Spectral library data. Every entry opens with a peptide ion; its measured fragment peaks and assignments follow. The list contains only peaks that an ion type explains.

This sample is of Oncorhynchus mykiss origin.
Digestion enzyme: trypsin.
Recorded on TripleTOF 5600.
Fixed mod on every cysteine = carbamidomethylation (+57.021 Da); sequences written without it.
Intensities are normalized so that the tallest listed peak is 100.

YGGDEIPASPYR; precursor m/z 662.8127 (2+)
690.357 (100) (y6);
1161.545 (9) (y11);
803.438 (9) (y7);
435.233 (7) (y3);
607.271 (7) (a6);
1104.528 (7) (y10);
522.187 (7) (b5);
932.480 (6) (y8);
418.203 (6) (y3-NH3);
635.260 (5) (b6);
221.095 (5) (b2);
393.136 (4) (b4);
359.120 (4) (internal GGDE);
1047.505 (4) (y9);
504.172 (3) (b5-H2O);
673.331 (3) (y6-NH3);
522.259 (2) (y4);
593.301 (2) (y5)
Assignment confidence: very strong

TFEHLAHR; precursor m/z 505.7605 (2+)
1010.513 (100) (parent);
762.403 (38) (y6);
496.305 (31) (y4);
383.214 (28) (y3);
633.353 (28) (y5);
221.128 (19) (a2);
249.122 (7) (b2);
455.238 (7) (y7^2);
515.222 (7) (b4);
312.175 (5) (y2);
317.178 (5) (y5^2);
251.151 (4) (internal HL);
378.165 (4) (b3);
209.105 (3) (internal AH)
Assignment confidence: very strong

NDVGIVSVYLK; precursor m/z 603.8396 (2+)
878.535 (100) (y8);
977.594 (49) (y9);
329.147 (33) (b3);
230.074 (33) (b2);
708.440 (30) (y6);
202.084 (24) (a2);
947.487 (19) (b9);
609.356 (14) (y5)
Assignment confidence: very strong

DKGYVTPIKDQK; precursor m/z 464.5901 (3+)
728.433 (100) (y6);
1117.589 (52) (b10);
258.147 (52) (y2-NH3);
563.287 (50) (b5);
275.172 (45) (y2);
518.294 (44) (y4);
664.329 (39) (b6);
1148.631 (34) (y10);
257.159 (33) (y2-H2O);
829.489 (30) (y7);
646.325 (27) (b6-H2O);
226.118 (25) (b2-H2O);
631.382 (23) (y5);
390.194 (18) (y3);
501.267 (14) (y4-NH3);
244.132 (13) (b2);
535.288 (10) (a5);
582.329 (10) (internal PIKDQ);
710.424 (9) (y6-H2O);
415.240 (8) (y7^2);
356.208 (8) (y6-NH3^2);
550.298 (8) (b10-H2O^2);
928.550 (8) (y8)
Assignment confidence: very strong

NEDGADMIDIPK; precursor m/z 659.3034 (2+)
244.166 (100) (y2);
1074.498 (69) (y10);
959.484 (52) (y9);
226.083 (30) (b2-H2O);
244.091 (30) (b2);
216.099 (26) (a2);
831.415 (22) (y7);
716.399 (21) (y6);
359.118 (21) (b3);
902.459 (17) (y8);
1203.554 (10) (y11);
1186.519 (8) (y11-NH3)
Assignment confidence: very strong